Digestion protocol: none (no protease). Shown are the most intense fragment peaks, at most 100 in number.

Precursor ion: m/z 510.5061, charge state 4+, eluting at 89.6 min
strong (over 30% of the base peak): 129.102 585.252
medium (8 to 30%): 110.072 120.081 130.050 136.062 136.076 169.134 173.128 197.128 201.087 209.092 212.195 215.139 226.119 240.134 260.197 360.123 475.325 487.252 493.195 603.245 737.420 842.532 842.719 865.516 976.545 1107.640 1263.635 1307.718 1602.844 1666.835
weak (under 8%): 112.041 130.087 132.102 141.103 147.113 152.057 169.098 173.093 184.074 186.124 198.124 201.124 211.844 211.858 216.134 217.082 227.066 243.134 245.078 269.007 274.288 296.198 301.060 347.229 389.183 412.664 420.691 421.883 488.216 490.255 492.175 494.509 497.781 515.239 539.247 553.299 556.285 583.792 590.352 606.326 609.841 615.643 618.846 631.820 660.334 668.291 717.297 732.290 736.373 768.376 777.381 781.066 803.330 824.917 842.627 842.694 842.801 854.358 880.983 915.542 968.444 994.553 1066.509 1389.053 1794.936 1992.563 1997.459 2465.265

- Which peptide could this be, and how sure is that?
  (+42.01)-SDKPDM(+15.99)AEIEKFDKSKL
Posterior probability: 0.99

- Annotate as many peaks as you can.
  132.102 y1; 260.197 y2; 347.229 y3; 475.325 y4; 590.352 y5; 737.420 y6; 865.516 y7; 994.553 y8; 497.781 y8++; 1107.640 y9; 618.846 y10++; 1307.718 y11; 1666.835 y14; 556.285 y14+++; 1794.936 y15; 130.050 b1; 245.078 b2; 585.252 b5; 732.290 b6; 803.330 b7; 976.545 y8-H2O; 609.841 y10-H2O++; 1602.844 y14-CH4SO; 824.917 y14-H2O++; 227.066 b2-H2O; 668.291 b6-CH4SO; 217.082 a2; 494.509 precursor-CH4SO++++; 360.123 internal PDM(+15.99); 488.216 internal KPDM(+15.99); 120.081 imm F

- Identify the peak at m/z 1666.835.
  m/z: 1666.835 | Ion: y14 | Description: the last 14 residues (PDMAEIEKFDKSKL), charge 1+

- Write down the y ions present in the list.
  y1, y2, y3, y4, y5, y6, y7, y8, y9, y10, y11, y14 and y15.